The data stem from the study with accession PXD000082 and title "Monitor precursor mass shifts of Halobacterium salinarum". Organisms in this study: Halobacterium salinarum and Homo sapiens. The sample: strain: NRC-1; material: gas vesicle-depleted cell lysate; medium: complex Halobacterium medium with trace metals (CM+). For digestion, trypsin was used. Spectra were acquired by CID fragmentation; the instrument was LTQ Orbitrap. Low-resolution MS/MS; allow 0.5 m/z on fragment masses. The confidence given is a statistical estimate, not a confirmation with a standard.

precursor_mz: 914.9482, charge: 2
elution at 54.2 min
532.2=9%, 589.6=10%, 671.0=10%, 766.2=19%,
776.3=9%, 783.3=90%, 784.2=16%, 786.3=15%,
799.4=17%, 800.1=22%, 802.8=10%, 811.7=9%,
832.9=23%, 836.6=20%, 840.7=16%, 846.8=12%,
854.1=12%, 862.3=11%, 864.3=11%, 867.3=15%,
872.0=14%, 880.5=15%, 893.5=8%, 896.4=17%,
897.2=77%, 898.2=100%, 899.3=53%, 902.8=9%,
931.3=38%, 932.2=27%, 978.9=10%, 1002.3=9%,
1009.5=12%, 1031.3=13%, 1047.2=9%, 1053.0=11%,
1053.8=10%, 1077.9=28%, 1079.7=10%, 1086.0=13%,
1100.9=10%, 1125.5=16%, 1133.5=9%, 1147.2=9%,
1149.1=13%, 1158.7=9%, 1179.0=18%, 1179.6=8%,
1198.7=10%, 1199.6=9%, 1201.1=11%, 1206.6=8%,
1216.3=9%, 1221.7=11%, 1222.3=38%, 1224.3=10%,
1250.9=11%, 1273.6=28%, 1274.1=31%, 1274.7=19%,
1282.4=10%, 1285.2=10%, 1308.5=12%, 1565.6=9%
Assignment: LVDDIGADVPLDELVDM
Conf.: 75%
Competing matches: something else (25%)
Ions assigned:
ion	m/z
y_8	931.3
y_11	1216.3
y_12	1273.6
b_8	799.4
b_9	898.2
b_9 13C	899.3
y_8 13C	932.2